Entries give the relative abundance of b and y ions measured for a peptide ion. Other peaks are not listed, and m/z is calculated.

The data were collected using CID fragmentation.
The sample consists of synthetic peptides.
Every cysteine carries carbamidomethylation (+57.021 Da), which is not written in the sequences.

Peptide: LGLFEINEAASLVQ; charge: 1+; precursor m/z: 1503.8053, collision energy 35
560.308 -- 2 = b5
673.392 -- 4 = b6
787.435 -- 3 = b7
831.421 -- 4 = y8
916.477 -- 8 = b8
944.505 -- 9 = y9
987.515 -- 12 = b9
1058.552 -- 27 = b10
1073.547 -- 2 = y10
1145.584 -- 18 = b11
1220.616 -- 2 = y11
1258.668 -- 43 = b12
1357.736 -- 100 = b13
1390.721 -- 1 = y13

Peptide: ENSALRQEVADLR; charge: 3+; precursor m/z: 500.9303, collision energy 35
175.119 -- 3 = y1
237.637 -- 2 = y4 2+
244.093 -- 3 = b2
287.171 -- 10 = y5 2+
288.203 -- 46 = y2
336.177 -- 1 = b6 2+
400.206 -- 3 = b7 2+
402.162 -- 2 = b4
403.230 -- 18 = y3
415.722 -- 8 = y7 2+
464.728 -- 5 = b8 2+
474.267 -- 100 = y4
493.773 -- 87 = y8 2+
514.262 -- 8 = b9 2+
515.246 -- 2 = b5
549.781 -- 2 = b10 2+
550.315 -- 32 = y9 2+
573.336 -- 47 = y5
585.833 -- 17 = y10 2+
607.294 -- 26 = b11 2+
629.349 -- 28 = y11 2+
671.347 -- 2 = b6
686.371 -- 3 = y12 2+
702.378 -- 13 = y6
830.437 -- 5 = y7

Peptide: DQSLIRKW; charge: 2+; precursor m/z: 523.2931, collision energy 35
205.097 -- 37 = y1
244.093 -- 31 = b2
301.692 -- 9 = y4 2+
331.125 -- 11 = b3
333.192 -- 14 = y2
401.750 -- 23 = y6 2+
421.248 -- 46 = b7 2+
444.209 -- 6 = b4
465.780 -- 100 = y7 2+
489.293 -- 29 = y3
557.293 -- 3 = b5
602.377 -- 40 = y4
713.394 -- 20 = b6
715.461 -- 29 = y5
802.493 -- 69 = y6
841.489 -- 63 = b7